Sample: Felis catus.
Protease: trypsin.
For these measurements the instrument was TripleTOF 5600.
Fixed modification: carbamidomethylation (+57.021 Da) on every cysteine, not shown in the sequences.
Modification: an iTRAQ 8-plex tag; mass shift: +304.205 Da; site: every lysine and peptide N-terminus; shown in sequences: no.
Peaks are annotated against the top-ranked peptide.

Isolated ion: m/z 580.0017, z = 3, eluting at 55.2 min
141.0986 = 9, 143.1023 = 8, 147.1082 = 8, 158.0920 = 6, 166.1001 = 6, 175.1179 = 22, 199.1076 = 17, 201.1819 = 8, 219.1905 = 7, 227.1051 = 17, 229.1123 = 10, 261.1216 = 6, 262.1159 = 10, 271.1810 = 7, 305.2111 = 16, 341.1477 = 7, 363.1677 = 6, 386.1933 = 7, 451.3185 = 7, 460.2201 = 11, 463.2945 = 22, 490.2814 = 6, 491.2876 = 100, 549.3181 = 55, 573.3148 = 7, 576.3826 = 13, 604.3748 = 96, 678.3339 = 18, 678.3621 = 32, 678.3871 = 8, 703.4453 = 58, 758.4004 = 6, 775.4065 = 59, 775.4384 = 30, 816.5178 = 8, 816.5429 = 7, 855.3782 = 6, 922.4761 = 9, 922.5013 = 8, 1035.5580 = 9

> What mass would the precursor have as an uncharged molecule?
It comes to 1736.983 Da, via (m/z − 1.00728) × 3.

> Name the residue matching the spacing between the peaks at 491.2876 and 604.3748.
The interval measures 113.0872 and matches leucine or isoleucine (L/I), residue mass 113.0841.

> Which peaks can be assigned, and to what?
158.09 = y1-17 | 175.12 = y1 | 262.12 = GGF internal | 271.18 = y2-17 | 305.21 = tag ion | 463.29 = a1 | 491.29 = b1 | 549.32 = y5 | 576.38 = a2 | 604.37 = b2 | 678.36 = y6 | 703.45 = b3 | 775.41 = y7 | 816.52 = b4 | 922.48 = y8 | 1035.56 = y9

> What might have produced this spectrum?
WIVLFPEGGFLR (0.99)